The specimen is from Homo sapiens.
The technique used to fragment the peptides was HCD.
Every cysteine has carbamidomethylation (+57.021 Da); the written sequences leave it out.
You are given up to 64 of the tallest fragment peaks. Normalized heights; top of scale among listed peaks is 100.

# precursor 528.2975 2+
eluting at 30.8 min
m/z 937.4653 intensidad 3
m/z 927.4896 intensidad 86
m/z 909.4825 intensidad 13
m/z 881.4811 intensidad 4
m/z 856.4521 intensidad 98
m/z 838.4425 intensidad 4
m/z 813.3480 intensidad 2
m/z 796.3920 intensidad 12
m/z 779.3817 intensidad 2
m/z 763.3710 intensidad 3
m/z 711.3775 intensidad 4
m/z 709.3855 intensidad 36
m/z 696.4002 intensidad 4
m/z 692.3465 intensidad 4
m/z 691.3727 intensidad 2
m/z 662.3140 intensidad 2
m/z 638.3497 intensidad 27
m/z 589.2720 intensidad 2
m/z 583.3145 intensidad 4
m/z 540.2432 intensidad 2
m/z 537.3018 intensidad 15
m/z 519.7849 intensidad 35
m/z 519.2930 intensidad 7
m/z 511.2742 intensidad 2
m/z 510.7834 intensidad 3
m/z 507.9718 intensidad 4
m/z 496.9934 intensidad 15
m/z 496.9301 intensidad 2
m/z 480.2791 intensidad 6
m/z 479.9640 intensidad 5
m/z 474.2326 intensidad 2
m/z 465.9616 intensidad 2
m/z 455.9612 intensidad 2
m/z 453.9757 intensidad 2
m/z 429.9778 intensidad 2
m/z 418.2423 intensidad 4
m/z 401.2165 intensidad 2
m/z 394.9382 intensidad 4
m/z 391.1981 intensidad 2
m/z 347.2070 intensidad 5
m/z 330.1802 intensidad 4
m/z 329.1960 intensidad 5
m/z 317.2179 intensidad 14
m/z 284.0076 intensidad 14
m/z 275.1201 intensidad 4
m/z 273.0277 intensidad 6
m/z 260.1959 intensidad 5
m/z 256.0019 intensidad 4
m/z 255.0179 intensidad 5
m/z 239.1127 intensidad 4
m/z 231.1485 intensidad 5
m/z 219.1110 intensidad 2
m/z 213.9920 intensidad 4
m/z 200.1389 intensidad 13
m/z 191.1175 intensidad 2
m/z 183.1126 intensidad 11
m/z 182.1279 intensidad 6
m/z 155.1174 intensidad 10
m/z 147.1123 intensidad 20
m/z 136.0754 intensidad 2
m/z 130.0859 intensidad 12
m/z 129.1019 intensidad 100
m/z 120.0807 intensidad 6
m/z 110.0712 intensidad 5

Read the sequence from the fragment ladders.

The neutral mass is 1054.580 Da for the 2+ precursor at m/z 528.2975.

y ions, from the C-terminus, starting at water plus a proton (19.018):
y1 147.1123: +128.0945 = K
y2 260.1959: +113.0836 = L/I
y3 317.2179: +57.0220 = G
y4 480.2791: +163.0612 = Y
y5 537.3018: +57.0227 = G
y6 638.3497: +101.0479 = T
y7 709.3855: +71.0358 = A
y8 856.4521: +147.0666 = F
y9 927.4896: +71.0375 = A
MH+ minus the last y ion: 128.10 = K

We read the b series from the N-terminus, starting from a proton (1.007):
b2 200.1389: +199.1316 = tentatively A + K, order unknown
b3 347.2070: +147.0681 = F
b4 418.2423: +71.0353 = A
b5 519.2930: +101.0507 = T
b ion 796.3920: +277.0990 = tentatively N + Y, order unknown
b ion 909.4825: +113.0905 = L/I
Delta (MH+ - H2O - last b): 128.09 = K

The matched peptide reads KAFATGYGLK and has a calculated mass of 1054.581 Da. Note that the steps do not separate L from I.

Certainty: 99%
Explained peaks: 120.0807 Imm-F, 129.1019 y1-H2O, 130.0859 y1-NH3, 136.0754 Imm-Y, 147.1123 y1, 182.1279 b2-H2O, 183.1126 b2-NH3, 191.1175 int(AF-CO), 200.1389 b2, 219.1110 int(AF), 260.1959 y2, 317.2179 y3, 329.1960 b3-H2O, 330.1802 b3-NH3, 347.2070 b3, 391.1981 int(AFAT), 401.2165 b4-NH3, 418.2423 b4, 480.2791 y4, 519.2930 b5, 519.7849 parent-NH3^2+, 537.3018 y5, 638.3497 y6, 691.3727 y7-H2O, 709.3855 y7, 796.3920 b8, 838.4425 y8-H2O, 856.4521 y8, 881.4811 a9, 909.4825 b9, 927.4896 y9